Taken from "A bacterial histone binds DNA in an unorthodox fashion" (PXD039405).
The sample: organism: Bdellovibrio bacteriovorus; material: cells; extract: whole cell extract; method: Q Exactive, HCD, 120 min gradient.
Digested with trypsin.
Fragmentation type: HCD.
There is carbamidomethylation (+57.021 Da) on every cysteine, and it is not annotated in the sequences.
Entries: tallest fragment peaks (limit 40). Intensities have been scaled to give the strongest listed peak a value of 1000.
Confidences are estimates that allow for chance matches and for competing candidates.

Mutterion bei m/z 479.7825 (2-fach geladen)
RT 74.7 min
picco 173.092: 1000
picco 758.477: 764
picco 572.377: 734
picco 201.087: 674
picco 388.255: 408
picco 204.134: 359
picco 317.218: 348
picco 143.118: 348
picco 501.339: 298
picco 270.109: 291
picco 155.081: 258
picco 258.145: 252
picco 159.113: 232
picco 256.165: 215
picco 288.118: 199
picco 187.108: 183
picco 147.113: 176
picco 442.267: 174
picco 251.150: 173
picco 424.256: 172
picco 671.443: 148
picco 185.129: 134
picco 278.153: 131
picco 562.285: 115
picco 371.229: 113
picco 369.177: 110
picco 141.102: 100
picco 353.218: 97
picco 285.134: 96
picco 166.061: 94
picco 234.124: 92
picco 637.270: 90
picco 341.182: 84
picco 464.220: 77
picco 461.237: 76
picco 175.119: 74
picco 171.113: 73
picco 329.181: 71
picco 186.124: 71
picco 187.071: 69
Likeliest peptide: AESVALALGK
Estimated confidence: very high
Close rivals: none
Modified residues: none | Matched intensity: 75% | Observed mass: 957.550 Da | Order not fixed by the main ion series: A1-E2
Labelled peaks: 147.11 is y(1); 204.13 is y(2); 317.22 is y(3); 388.26 is y(4); 501.34 is y(5); 572.38 is y(6); 671.44 is y(7); 758.48 is y(8); 201.09 is b(2); 288.12 is b(3); 186.12 is y(2)-H2O; 187.11 is y(2)-NH3; 371.23 is y(4)-NH3; 270.11 is b(3)-H2O; 369.18 is b(4)-H2O; 173.09 is a(2); 143.12 is internal VA-CO; 171.11 is internal VA; 185.13 is internal AL; 256.17 is internal ALA; 258.15 is internal SVA